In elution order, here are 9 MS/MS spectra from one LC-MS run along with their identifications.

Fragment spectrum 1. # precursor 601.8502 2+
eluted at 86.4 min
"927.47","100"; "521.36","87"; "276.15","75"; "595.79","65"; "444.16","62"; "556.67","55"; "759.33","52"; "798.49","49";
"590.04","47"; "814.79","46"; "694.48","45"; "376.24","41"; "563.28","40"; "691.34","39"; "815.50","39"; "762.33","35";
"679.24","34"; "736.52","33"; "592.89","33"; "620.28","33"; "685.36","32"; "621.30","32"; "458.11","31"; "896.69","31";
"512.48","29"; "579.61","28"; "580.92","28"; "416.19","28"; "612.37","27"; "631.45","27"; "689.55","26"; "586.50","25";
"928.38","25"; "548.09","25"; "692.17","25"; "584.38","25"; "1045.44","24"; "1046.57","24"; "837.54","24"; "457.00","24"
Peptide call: [TMT6plex]-VDQILETR
Chance of being right: 95%
PTMs: a TMT 6/10/11-plex tag on the N-terminus; Molecular formula: C49[13C]4H92N13[15N]O17; Protein's organism: Homo sapiens
Matched peaks: 276.15 is y2+, 631.45 is y5+, 759.33 is y6+, 444.16 is b2+, 685.36 is b4+, 798.49 is b5+, 927.47 is b6+, 416.19 is a2+, 592.89 is precursor-H2O++, 928.38 is b6+ iso1

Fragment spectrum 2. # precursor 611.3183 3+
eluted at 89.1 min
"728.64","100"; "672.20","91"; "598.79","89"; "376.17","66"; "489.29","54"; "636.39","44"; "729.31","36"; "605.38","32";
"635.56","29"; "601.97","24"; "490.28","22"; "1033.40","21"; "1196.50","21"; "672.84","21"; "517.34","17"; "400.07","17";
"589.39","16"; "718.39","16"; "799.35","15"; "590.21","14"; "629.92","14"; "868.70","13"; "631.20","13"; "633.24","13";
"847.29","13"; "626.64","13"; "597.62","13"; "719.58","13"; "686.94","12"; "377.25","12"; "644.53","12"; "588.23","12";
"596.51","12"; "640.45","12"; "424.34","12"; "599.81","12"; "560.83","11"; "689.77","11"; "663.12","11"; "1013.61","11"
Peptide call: [TMT6plex]-SNTGEEGEYFLK[TMT6plex]
Chance of being right: 99%
PTMs: a TMT 6/10/11-plex tag on the N-terminus and a TMT 6/10/11-plex tag on K12; Molecular formula: C76[13C]8H128N16[15N]2O27; Protein's organism: Homo sapiens
Matched peaks: 376.17 is y1+, 489.29 is y2+, 636.39 is y3+, 799.35 is y4+, 589.39 is b4+, 718.39 is b5+, 847.29 is b6+, 424.34 is b6++, 1033.40 is b8+, 517.34 is b8++, 1196.50 is b9+, 598.79 is b9++, 672.20 is b10++, 728.64 is b11++, 605.38 is precursor-H2O+++, 377.25 is y1+ iso1, 490.28 is y2+ iso1

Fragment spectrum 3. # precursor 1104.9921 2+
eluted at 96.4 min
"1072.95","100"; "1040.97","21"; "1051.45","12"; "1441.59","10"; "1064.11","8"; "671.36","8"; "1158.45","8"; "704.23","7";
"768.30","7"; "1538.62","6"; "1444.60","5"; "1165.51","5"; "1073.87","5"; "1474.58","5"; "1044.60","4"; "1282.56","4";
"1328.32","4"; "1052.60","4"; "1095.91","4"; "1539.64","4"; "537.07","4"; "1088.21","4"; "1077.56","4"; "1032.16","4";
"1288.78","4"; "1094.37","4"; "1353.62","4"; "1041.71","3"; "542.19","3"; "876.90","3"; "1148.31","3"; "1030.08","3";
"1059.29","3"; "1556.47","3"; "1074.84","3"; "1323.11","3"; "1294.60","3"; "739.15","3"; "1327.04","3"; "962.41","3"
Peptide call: [TMT6plex]-M[Oxidation]LYDM[Oxidation]ENPPADEYFGR
Chance of being right: 90%
PTMs: a TMT 6/10/11-plex tag on the N-terminus, oxidation on M1 and oxidation on M5; Molecular formula: C94[13C]4H142N21[15N]O32S2; Protein's organism: Homo sapiens
Matched peaks: 542.19 is y4+, 671.36 is y5+, 1051.45 is y9+, 1165.51 is y10+, 1294.60 is y11+, 1441.59 is y12+, 1158.45 is b7+, 1095.91 is precursor-H2O++, 1052.60 is y9+ iso1

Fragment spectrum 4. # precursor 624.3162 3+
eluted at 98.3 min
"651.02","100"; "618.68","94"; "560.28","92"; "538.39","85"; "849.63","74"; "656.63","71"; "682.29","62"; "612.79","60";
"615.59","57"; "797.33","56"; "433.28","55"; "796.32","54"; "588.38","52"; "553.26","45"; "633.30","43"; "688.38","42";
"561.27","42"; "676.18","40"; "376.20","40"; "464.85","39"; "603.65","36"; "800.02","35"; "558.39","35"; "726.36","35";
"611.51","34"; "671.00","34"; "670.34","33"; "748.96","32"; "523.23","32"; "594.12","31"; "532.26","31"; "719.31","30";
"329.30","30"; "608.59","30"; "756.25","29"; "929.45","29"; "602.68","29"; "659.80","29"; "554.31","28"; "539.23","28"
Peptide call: [TMT6plex]-SSGVPVDGFYTEEVR
Chance of being right: 90%
PTMs: a TMT 6/10/11-plex tag on the N-terminus; Molecular formula: C80[13C]4H128N19[15N]O28; Protein's organism: Homo sapiens
Matched peaks: 532.26 is y4+, 633.30 is y5+, 796.32 is y6+, 558.39 is y9++, 656.63 is y11++, 560.28 is b4+, 756.25 is b6+, 464.85 is b8++, 538.39 is b9++, 670.34 is b11++, 376.20 is a2+, 433.28 is a3+, 618.68 is precursor-H2O+++, 561.27 is b4+ iso1

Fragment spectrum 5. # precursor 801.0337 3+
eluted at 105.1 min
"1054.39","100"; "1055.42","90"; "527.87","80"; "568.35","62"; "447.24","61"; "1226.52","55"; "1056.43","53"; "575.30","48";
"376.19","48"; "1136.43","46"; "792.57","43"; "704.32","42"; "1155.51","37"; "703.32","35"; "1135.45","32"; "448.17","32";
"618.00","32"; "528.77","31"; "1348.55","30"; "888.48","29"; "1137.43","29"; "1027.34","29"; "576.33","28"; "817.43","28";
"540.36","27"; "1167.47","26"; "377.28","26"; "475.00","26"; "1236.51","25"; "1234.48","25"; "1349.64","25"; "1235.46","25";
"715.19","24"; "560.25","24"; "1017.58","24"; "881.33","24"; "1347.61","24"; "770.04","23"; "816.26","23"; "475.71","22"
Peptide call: [TMT6plex]-GC[Carbamidomethyl]DC[Carbamidomethyl]NLEGVLPEIC[Carbamidomethyl]DAHGR
Chance of being right: 90%
PTMs: a TMT 6/10/11-plex tag on the N-terminus, carbamidomethylation on C2, carbamidomethylation on C4 and carbamidomethylation on C14; Molecular formula: C94[13C]4H158N29[15N]O34S3; Protein's organism: Homo sapiens
Matched peaks: 715.19 is y6+, 1054.39 is y9+, 527.87 is y9++, 1167.47 is y10+, 447.24 is b2+, 1135.45 is b8+, 1234.48 is b9+, 618.00 is b9++, 1347.61 is b10+, 704.32 is b4-H2O+

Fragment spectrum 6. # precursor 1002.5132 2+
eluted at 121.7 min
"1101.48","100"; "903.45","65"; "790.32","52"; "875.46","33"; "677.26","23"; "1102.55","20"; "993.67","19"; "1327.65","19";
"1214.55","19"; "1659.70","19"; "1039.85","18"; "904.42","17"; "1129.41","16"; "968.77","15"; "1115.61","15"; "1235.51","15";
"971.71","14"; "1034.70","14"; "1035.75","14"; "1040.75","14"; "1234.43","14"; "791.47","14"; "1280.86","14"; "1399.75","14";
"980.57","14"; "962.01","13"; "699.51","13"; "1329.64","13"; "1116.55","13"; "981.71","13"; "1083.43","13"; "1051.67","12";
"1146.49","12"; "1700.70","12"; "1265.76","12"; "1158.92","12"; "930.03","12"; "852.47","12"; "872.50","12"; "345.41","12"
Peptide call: [TMT6plex]-DNFALIPEGTNGIEER
Chance of being right: 90%
PTMs: a TMT 6/10/11-plex tag on the N-terminus; Molecular formula: C84[13C]4H139N22[15N]O30; Protein's organism: Homo sapiens
Matched peaks: 875.46 is y8+, 1101.48 is y10+, 1214.55 is y11+, 1327.65 is y12+, 1659.70 is y15+, 677.26 is b4+, 790.32 is b5+, 903.45 is b6+, 1129.41 is b8+, 1700.70 is b14+, 1083.43 is y10-H2O+, 993.67 is precursor-H2O++, 791.47 is b5+ iso1, 904.42 is b6+ iso1, 1102.55 is y10+ iso1

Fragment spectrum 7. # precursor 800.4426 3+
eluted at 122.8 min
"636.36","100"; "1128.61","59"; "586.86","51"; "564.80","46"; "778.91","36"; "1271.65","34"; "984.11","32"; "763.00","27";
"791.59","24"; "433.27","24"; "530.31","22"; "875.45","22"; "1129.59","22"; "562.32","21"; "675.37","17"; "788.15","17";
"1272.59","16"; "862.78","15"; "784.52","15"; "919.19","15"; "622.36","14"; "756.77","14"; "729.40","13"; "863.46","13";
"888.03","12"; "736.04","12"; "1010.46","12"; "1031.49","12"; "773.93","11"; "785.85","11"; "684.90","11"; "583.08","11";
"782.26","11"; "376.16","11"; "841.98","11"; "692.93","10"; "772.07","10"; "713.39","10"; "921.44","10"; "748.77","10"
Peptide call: [TMT6plex]-GRDTEAAELVPGVAELEGK[TMT6plex]
Chance of being right: 99%
PTMs: a TMT 6/10/11-plex tag on the N-terminus and a TMT 6/10/11-plex tag on K19; Molecular formula: C98[13C]8H177N25[15N]2O35; Protein's organism: Homo sapiens
Matched peaks: 376.16 is y1+, 433.27 is y2+, 562.32 is y3+, 675.37 is y4+, 875.45 is y6+, 1128.61 is y9+, 564.80 is y9++, 921.44 is y16++, 586.86 is b9++, 1271.65 is b10+, 636.36 is b10++, 684.90 is b11++, 713.39 is b12++, 763.00 is b13++, 984.11 is b17++, 530.31 is a3+ or b8++, 1031.49 is y8+ or a8+, 1129.59 is y9+ iso1, 1272.59 is b10+ iso1

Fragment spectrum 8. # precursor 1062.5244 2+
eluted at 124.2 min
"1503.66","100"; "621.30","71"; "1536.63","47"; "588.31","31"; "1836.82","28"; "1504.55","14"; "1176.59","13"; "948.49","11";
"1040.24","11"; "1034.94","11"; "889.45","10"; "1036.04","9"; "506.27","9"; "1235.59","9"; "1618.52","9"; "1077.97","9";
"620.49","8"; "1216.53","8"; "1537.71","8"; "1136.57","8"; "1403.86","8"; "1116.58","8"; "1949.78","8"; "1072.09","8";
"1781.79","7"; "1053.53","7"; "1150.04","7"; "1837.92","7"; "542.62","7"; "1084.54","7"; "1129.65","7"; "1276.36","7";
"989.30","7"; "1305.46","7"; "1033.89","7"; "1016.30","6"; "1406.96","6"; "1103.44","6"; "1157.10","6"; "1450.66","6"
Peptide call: [TMT6plex]-LYDPTEGMVSVDGQDIR
Chance of being right: 99%
PTMs: a TMT 6/10/11-plex tag on the N-terminus; Molecular formula: C88[13C]4H147N22[15N]O32S; Protein's organism: Homo sapiens
Matched peaks: 588.31 is y5+, 889.45 is y8+, 1176.59 is y11+, 1305.46 is y12+, 1503.66 is y14+, 1618.52 is y15+, 1781.79 is y16+, 506.27 is b2+, 621.30 is b3+, 948.49 is b6+, 1136.57 is b8+, 1235.59 is b9+, 1536.63 is b12+, 1836.82 is b15+, 1949.78 is b16+, 1403.86 is b11-H2O+, 1053.53 is precursor-H2O++, 1504.55 is y14+ iso1, 1537.71 is b12+ iso1, 1837.92 is b15+ iso1

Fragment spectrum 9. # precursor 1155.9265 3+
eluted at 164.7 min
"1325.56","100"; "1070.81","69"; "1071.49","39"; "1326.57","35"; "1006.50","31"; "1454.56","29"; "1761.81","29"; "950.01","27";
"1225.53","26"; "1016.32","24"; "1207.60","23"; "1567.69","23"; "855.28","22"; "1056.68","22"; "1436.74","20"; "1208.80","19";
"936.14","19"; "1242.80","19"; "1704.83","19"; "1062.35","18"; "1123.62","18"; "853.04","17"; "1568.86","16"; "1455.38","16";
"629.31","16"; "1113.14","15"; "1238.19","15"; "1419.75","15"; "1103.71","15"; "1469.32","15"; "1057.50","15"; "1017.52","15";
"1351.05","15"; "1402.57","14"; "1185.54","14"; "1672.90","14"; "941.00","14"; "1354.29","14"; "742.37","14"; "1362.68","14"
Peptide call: [TMT6plex]-QAEAILSNQEYTLAHLEPPDSLEAAEAGIR
Chance of being right: 90%
PTMs: a TMT 6/10/11-plex tag on the N-terminus; Molecular formula: C148[13C]4H242N39[15N]O52; Protein's organism: Homo sapiens
Matched peaks: 1016.32 is y10+, 1325.56 is y13+, 1454.56 is y14+, 1567.69 is y15+, 1704.83 is y16+, 853.04 is y16++, 1362.68 is y25++, 629.31 is b4+, 742.37 is b5+, 855.28 is b6+, 1056.68 is b8+, 1761.81 is b14+, 950.01 is b15++, 1006.50 is b16++, 1070.81 is b17++, 1225.53 is b20++, 1436.74 is y14-H2O+, 1672.90 is b13-H2O+, 1017.52 is y10+ iso1, 1057.50 is b8+ iso1, 1326.57 is y13+ iso1, 1455.38 is y14+ iso1, 1568.86 is y15+ iso1

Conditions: The biological material was derived from Homo sapiens. Brain capillaries lysed in DDM buffer, sonicated, reduced/alkylated, TCA-precipitated, LysC/trypsin digested, TMT 10-plex labelled, pooled, high-pH reversed-phase fractionated into 8 fractions; LC-MS2/MS3 on Orbitrap Fusion. The enzyme used for digestion was trypsin. Data were collected with CID fragmentation on Orbitrap Fusion. Low-resolution MS/MS; allow 0.5 m/z on fragment masses.